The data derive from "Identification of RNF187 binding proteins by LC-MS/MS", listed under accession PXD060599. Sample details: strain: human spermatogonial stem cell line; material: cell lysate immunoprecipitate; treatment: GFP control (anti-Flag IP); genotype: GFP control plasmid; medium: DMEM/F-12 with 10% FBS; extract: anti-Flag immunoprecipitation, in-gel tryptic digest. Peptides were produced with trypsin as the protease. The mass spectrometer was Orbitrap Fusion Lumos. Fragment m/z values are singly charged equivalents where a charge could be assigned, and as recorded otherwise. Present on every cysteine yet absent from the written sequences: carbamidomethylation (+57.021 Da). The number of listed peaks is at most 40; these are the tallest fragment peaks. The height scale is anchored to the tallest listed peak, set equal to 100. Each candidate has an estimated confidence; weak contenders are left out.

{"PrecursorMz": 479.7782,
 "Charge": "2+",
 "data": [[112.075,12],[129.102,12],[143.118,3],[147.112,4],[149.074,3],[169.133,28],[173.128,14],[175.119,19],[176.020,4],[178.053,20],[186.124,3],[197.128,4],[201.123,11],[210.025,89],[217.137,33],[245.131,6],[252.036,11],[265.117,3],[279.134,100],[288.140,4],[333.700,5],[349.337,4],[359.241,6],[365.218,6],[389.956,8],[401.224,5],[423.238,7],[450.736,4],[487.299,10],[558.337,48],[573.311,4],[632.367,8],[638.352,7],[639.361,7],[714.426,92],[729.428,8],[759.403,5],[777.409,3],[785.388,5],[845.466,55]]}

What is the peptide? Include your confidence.
IMK(+27.99)AQALR (0.90)

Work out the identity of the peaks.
{"y6": 714.426, "y7": 845.466, "y5": 558.337, "a2": 217.137, "y1": 175.119, "y4": 487.299, "y7++": 423.238, "y3": 359.241, "b2": 245.131, "b3": 401.224, "internal MK(+27.99)": 288.140}

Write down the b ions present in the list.
b2 and b3.

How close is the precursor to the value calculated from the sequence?
Theoretical m/z 479.7788; mass error -1.2 ppm.

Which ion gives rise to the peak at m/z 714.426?
m/z 714.426 corresponds to y6, i.e. the last 6 residues (KAQALR), charge 1+.

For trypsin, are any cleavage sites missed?
Count: 0.